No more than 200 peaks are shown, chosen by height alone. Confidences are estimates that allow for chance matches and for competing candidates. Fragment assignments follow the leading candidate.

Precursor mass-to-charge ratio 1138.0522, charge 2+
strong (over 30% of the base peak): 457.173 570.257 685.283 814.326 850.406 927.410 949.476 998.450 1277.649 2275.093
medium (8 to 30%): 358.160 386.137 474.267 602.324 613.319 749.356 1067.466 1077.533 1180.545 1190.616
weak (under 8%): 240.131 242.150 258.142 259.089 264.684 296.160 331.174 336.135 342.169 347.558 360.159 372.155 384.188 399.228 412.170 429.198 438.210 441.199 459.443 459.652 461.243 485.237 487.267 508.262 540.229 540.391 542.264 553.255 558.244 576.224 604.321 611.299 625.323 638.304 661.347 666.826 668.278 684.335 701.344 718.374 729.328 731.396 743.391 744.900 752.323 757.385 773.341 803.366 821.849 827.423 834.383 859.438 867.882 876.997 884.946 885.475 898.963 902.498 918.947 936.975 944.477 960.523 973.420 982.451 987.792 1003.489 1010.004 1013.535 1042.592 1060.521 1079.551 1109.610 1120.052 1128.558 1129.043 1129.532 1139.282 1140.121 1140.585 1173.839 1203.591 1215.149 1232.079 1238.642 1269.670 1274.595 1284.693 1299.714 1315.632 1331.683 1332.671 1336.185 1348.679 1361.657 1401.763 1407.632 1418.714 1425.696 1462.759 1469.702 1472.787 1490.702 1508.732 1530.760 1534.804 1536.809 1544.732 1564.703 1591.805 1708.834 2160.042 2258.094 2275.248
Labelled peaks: 474.267 -> y4 | 602.324 -> y5 | 749.356 -> y6 | 850.406 -> y7 | 949.476 -> y8 | 1077.533 -> y9 | 1190.616 -> y10 | 1277.649 -> y11 | 1348.679 -> y12 | 1010.004 -> y18²⁺ | 386.137 -> b3 | 457.173 -> b4 | 570.257 -> b5 | 685.283 -> b6 | 814.326 -> b7 | 927.410 -> b8 | 998.450 -> b9 | 1425.696 -> b13 | 258.142 -> y2-NH3 | 885.475 -> y8-CH4SO | 1013.535 -> y9-CH4SO | 1284.693 -> y12-CH4SO | 936.975 -> y17-NH3²⁺ | 1067.466 -> b10-H2O | 1180.545 -> b11-H2O | 1508.732 -> b14-H2O | 542.264 -> a5 | 1129.043 -> prec-H2O²⁺ | 2275.093 -> prec | 242.150 -> internal-LQ | 358.160 -> internal-LDE | 429.198 -> internal-EALD
Assignment: C(+39.99)IEALDELASLQVTM(+15.99)QQAQK (75%) or another sequence or form (25%)
Measured neutral mass: 2274.090 Da

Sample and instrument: Taxonomy: Mus musculus. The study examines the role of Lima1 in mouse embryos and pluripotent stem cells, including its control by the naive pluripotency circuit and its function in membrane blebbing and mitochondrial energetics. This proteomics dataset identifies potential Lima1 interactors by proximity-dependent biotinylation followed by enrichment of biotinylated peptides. Sample conditions: treatment: proximity-dependent biotinylation of Lima1 interactors; extract: anti-biotin antibody enrichment of biotinylated peptides. Peptides were produced with trypsin as the protease. Note that the instrument was timsTOF Pro. Charge deconvolution was applied to those fragments whose charge was readable.